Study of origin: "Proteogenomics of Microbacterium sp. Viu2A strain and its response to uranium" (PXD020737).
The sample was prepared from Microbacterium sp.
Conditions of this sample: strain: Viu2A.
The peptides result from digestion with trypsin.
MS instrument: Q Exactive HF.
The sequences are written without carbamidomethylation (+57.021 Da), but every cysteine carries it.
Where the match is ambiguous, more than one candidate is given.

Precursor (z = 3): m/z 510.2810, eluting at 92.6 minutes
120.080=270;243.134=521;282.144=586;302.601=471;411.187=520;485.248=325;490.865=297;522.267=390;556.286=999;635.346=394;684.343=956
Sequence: GVHVEIPLQAYFR - 0.90
PTMs: none; Molecular formula: C72H109N19O18; Precursor error: +0.9 ppm; Cleavages seen: 5 of 12; Neutral mass: 1527.821 Da; Order not fixed by the main ion series: G1-E5, P7-L8, Y11-R13
Ion assignments: 556.286 = y4, 684.343 = y5, 243.134 = internal EI, 635.346 = b6, 522.267 = b5, 485.248 = y3, 120.080 = F immonium